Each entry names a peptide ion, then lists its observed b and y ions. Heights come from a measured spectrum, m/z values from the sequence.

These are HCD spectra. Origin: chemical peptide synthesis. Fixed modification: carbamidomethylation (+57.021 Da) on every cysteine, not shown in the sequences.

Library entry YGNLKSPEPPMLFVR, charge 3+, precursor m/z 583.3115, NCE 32
175.119: 165 y1,
221.092: 110 b2,
274.187: 16 y2,
335.135: 157 b3,
380.703: 30 b7++,
381.720: 260 y6++,
421.256: 33 y3,
430.247: 928 y7++,
445.224: 19 b8++,
448.219: 112 b4,
493.751: 23 b9++,
534.340: 219 y4,
576.314: 82 b5,
663.346: 234 b6,
664.339: 92 b12++,
665.380: 250 y5,
760.399: 65 b7,
762.433: 999 y6,
764.421: 123 y13++,
792.932: 28 y14++,
859.486: 394 y7,
889.441: 405 b8,
1085.581: 56 y9

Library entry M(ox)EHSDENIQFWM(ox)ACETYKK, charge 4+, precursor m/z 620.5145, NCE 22
147.113: 16 y1,
275.208: 9 y2,
308.605: 14 b5++,
373.127: 56 b6++,
411.519: 21 y9+++,
430.148: 287 b7++,
450.218: 21 y7++,
460.542: 67 y10+++,
486.690: 312 b8++,
503.228: 101 y11+++,
523.736: 42 y8++,
539.319: 11 y4,
540.923: 153 y12+++,
550.719: 107 b9++,
578.937: 20 y13+++,
616.776: 793 y9++,
624.253: 34 b10++,
668.361: 13 y5,
690.310: 999 y10++,
745.246: 70 b6,
754.339: 934 y11++,
810.881: 104 y12++,
828.392: 12 y6,
859.289: 583 b7,
867.903: 35 y13++,
899.429: 18 y7,
972.373: 99 b8,
1046.464: 14 y8,
1100.431: 21 b9,
1232.544: 7 y9

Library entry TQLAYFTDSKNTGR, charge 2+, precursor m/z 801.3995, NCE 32
175.119: 34 y1,
230.114: 999 b2,
232.140: 30 y2,
333.188: 45 y3,
343.198: 485 b3,
414.235: 223 b4,
439.720: 24 y8++,
447.231: 79 y4,
513.254: 58 y9++,
575.326: 45 y5,
577.298: 44 b5,
594.786: 114 y10++,
630.304: 120 y11++,
662.358: 316 y6,
686.846: 169 y12++,
724.366: 8 b6,
750.876: 24 y13++,
777.385: 170 y7,
878.433: 418 y8,
940.441: 7 b8,
1025.501: 667 y9,
1188.564: 551 y10,
1259.601: 407 y11,
1269.611: 9 b11,
1372.686: 236 y12

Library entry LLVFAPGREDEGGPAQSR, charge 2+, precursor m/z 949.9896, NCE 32
175.119: 251 y1,
227.175: 698 b2,
262.151: 66 y2,
326.244: 321 b3,
390.210: 53 y3,
473.312: 83 b4,
544.349: 63 b5,
558.299: 57 y5,
615.321: 71 y6,
672.342: 620 y7,
678.319: 311 y13++,
713.837: 182 y14++,
787.371: 120 y15++,
801.385: 999 y8,
836.906: 124 y16++,
854.525: 52 b8,
893.448: 60 y17++,
916.412: 127 y9,
983.567: 88 b9,
1045.454: 97 y10,
1098.594: 887 b10,
1227.637: 262 b11,
1284.658: 58 b12,
1341.680: 86 b13,
1355.630: 66 y13,
1426.667: 19 y14,
1509.770: 70 b15,
1637.828: 61 b16,
1724.860: 73 b17

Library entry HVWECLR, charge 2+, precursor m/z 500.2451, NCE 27
175.119: 30 y1,
237.135: 442 b2,
288.203: 3 y2,
382.181: 3 y5++,
423.214: 20 b3,
431.716: 5 y6++,
448.234: 40 y3,
552.257: 12 b4,
577.276: 79 y4,
712.287: 5 b5,
763.356: 999 y5,
825.371: 9 b6,
862.424: 310 y6